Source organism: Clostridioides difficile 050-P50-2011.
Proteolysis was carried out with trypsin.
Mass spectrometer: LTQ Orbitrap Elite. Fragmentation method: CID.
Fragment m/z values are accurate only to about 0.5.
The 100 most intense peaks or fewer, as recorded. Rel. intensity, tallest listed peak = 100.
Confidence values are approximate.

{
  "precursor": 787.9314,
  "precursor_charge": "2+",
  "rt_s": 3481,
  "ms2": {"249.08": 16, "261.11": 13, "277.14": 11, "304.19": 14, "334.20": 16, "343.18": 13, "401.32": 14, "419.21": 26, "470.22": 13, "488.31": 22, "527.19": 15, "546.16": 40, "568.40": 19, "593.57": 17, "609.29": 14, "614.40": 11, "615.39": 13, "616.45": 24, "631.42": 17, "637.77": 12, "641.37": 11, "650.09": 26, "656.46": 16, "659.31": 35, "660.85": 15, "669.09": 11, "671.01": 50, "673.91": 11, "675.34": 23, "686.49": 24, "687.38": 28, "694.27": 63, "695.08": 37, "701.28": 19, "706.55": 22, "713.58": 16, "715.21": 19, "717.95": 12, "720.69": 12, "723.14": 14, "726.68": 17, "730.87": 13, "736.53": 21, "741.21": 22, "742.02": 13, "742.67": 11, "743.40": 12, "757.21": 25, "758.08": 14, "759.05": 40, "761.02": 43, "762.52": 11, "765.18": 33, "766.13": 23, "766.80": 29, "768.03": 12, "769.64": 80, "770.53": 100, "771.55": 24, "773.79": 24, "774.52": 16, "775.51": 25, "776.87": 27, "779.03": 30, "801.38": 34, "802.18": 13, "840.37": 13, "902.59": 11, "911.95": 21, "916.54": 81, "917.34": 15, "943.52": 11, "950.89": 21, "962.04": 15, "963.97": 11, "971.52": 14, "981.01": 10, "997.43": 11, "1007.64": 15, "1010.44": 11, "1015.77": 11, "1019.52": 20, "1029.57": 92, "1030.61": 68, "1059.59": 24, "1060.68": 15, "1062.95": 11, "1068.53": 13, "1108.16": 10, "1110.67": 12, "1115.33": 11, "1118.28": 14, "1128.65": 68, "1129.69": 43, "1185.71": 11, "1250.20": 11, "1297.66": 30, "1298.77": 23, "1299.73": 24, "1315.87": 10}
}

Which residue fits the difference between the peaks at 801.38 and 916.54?
The separation is 115.16, consistent with aspartate (D) at residue mass 115.03.

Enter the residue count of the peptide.
It has 14 residues.

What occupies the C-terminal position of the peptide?
Lysine [K].

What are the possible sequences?
YIGLVLDNAQNINK
Probability: 99%

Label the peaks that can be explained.
1029.57 y9; 916.54 y8; 1128.65 y10; 1030.61 y9 M+1; 1129.69 y10 M+1; 659.31 b6; 801.38 y7; 779.03 parent-H2O++; 1297.66 b12-NH3; 687.38 y6; 650.09 y12++; 616.45 y5; 488.31 y4; 706.55 y13++; 631.42 a6; 774.52 b7; 334.20 b3; 249.08 a2; 917.34 y8 M+1; 401.32 y7++; 261.11 y2; 277.14 b2; 641.37 b6-H2O

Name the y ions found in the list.
y2, y4, y5, y6, y7, y8, y9, y10, y12 and y13.